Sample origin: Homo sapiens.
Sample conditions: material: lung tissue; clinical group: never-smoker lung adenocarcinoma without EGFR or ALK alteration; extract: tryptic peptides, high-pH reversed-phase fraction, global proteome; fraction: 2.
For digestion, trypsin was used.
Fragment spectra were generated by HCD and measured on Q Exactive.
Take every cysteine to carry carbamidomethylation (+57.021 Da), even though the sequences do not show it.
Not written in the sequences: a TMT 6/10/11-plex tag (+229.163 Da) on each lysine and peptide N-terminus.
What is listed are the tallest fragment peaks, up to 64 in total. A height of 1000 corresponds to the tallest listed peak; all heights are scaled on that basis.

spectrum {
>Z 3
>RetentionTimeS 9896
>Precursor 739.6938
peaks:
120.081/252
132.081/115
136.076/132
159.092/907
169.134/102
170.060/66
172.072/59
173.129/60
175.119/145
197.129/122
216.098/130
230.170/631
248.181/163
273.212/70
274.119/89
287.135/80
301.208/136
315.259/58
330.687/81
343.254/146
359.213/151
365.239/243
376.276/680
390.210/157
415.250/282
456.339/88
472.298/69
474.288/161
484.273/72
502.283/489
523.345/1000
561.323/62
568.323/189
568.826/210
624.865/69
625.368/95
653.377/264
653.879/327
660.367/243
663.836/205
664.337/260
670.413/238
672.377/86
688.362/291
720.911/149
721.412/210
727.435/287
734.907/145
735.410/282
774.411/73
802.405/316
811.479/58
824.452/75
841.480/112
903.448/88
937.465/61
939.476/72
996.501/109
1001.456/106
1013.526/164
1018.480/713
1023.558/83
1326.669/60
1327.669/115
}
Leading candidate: ANSWNTDWGDNGFFK, 99%
Molecular formula: C96[13C]8H143N23[15N]2O29 | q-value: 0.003 | From protein: Cathepsin B (CTSB, P07858) | Protein positions: 297-311 | Protein's organism: Homo sapiens | Precursor neutral mass: 2216.060 Da | Specificity: one end was not made by the enzyme | Residues whose order the peaks leave open: G9-D10
Ions assigned:
ion	m/z
F immonium	120.081
W immonium	159.092
int NG	172.072
int NT	216.098
whole tag	230.170
a1	273.212
int SW	274.119
b1	301.208
y1	376.276
b2	415.250
a3	474.288
b3-H2O	484.273
b3	502.283
y2	523.345
a4	660.367
y3	670.413
b4	688.362
y4	727.435
a5	774.411
b5	802.405
y5-NH3	824.452
y5	841.480
b6	903.448
y6-NH3	939.476
y7-NH3	996.501
b7-NH3	1001.456
y7	1013.526
b7	1018.480